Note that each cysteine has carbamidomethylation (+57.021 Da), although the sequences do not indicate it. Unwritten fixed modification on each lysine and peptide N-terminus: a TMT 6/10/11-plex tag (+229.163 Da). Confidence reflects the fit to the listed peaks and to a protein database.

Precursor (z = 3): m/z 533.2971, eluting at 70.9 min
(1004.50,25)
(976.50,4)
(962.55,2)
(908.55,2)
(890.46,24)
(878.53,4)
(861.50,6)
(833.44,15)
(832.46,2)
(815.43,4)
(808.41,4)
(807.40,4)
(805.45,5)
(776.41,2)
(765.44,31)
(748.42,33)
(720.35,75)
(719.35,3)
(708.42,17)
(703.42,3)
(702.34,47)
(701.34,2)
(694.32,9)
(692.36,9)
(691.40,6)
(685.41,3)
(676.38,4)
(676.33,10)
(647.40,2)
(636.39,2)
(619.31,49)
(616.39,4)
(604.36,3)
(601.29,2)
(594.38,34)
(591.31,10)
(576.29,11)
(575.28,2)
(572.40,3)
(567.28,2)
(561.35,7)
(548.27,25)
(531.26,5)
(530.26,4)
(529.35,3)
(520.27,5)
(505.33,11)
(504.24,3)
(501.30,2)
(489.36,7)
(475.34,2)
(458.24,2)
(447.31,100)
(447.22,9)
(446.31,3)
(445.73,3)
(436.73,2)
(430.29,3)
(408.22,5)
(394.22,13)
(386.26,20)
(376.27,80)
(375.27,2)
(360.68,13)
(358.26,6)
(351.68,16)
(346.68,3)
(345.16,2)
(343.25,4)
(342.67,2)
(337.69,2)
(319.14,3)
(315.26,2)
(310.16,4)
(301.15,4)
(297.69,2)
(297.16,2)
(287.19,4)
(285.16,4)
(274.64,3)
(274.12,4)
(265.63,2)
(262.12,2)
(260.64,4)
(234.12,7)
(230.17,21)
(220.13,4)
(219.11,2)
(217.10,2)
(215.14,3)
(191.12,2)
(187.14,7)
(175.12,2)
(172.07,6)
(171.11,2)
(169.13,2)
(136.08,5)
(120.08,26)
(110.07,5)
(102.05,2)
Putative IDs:
* GCTATLGNFAK: 99%
Chemical formula: C64[13C]8H118N16[15N]2O20S; Theoretical neutral mass: 1596.8700 Da; Precursor mass error: -0.3 ppm; Cleavages seen: 10 of 10; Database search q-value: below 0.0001; Source protein: Small ribosomal subunit protein uS5 (RPS2, A0ABI7WAC1); Location: 244-254; Precursor neutral mass: 1596.869 Da
Annotated peaks: imm(F) (120.08), internal LG (171.11), internal GN (172.07), internal TL-CO (187.14), internal FA-CO (191.12), internal TL (215.14), internal FA (219.11), tag ion (230.17), internal NF-CO (234.12), internal NF (262.12), internal LGN (285.16), b1 (287.19), y3^2 (297.69), internal GNF (319.14), y1-H2O (358.26), y1 (376.27), y2-NH3 (430.29), b2 (447.22), y2 (447.31), a3 (520.27), b3-H2O (530.26), b3 (548.27), a4 (591.31), y3 (594.38), b4-H2O (601.29), b4 (619.31), y4-NH3 (691.40), a5 (692.36), b5-H2O (702.34), y4 (708.42), b5 (720.35), y5-NH3 (748.42), y5 (765.44), a6 (805.45), b6-H2O (815.43), b6 (833.44), y6-NH3 (861.50), y6 (878.53), b7 (890.46), y7-NH3 (962.55), a8 (976.50), b8 (1004.50)

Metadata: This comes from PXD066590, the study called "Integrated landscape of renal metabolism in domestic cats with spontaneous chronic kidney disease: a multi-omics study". Sample organism: Felis catus. Recorded for this sample: material: kidney cortex. Digestion enzyme: trypsin. Instrument | Orbitrap Fusion Lumos.